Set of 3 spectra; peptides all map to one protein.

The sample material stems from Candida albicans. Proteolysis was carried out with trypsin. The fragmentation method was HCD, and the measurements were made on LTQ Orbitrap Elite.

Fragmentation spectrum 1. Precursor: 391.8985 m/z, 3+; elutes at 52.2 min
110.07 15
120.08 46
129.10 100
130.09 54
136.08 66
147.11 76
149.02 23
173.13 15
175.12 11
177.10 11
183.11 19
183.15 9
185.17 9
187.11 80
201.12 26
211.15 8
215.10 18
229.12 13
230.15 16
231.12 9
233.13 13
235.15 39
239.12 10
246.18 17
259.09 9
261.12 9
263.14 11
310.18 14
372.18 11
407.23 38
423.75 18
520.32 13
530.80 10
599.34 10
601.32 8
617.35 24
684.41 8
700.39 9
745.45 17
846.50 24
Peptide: LDVTKEELVK
Match probability: 99%
Ion assignments:
* 129.10 = y1-H2O
* 130.09 = y1-NH3
* 147.11 = y1
* 201.12 = a2
* 229.12 = b2
* 246.18 = y2
* 310.18 = b3-H2O
* 372.18 = int EEL
* 423.75 = y7++
* 530.80 = y9++
* 599.34 = y5-H2O
* 617.35 = y5
* 745.45 = y6
* 846.50 = y7

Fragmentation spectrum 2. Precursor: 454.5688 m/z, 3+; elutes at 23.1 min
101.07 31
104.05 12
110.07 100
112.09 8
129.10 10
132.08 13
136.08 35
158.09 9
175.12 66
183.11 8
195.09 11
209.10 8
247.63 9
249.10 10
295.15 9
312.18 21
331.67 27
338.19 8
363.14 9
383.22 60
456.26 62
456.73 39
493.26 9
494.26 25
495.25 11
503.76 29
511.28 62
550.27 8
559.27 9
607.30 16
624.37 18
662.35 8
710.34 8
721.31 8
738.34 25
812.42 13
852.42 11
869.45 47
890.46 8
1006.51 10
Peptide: INQHGGMIQAHR
Match probability: 99%
Ion assignments:
* 101.07 = Q immonium
* 104.05 = M immonium
* 110.07 = H immonium
* 112.09 = R-NH3 immonium
* 158.09 = y1-NH3
* 175.12 = y1
* 195.09 = int HG
* 209.10 = int AH
* 247.63 = y4-NH3++
* 295.15 = y2-NH3
* 312.18 = y2
* 338.19 = b3-H2O
* 383.22 = y3
* 493.26 = y4-H2O
* 494.26 = y4-NH3
* 503.76 = y9++
* 511.28 = y4
* 550.27 = b5
* 559.27 = y10-NH3++
* 607.30 = b6
* 624.37 = y5
* 710.34 = a7
* 721.31 = b7-NH3
* 738.34 = b7
* 812.42 = y7
* 852.42 = y8-NH3
* 869.45 = y8
* 1006.51 = y9

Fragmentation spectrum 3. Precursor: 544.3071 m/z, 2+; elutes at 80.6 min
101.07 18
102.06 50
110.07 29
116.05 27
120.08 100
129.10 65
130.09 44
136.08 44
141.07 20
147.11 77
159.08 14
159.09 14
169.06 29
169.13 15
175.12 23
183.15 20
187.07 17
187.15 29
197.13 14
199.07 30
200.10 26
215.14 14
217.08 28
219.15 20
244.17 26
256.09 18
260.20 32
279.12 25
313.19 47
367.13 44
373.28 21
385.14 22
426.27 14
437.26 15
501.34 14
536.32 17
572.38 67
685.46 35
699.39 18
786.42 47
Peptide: EGSELAQLIK
Match probability: 99%
Ion assignments:
* 101.07 = Q immonium
* 102.06 = a1
* 129.10 = y1-H2O
* 130.09 = y1-NH3
* 147.11 = y1
* 159.08 = a2
* 169.06 = b2-H2O
* 187.07 = b2
* 256.09 = b3-H2O
* 260.20 = y2
* 313.19 = int LAQ
* 373.28 = y3
* 385.14 = b4-H2O
* 426.27 = int LAQL
* 501.34 = y4
* 572.38 = y5
* 685.46 = y6

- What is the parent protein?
  Glucose-signaling factor 2 (CAALFM_C100210CA, A0A1D8PC56).

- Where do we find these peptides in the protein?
  LDVTKEELVK (225-234), INQHGGMIQAHR (257-268), EGSELAQLIK (337-346).

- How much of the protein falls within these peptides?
  32 of 384 residues covered (8%).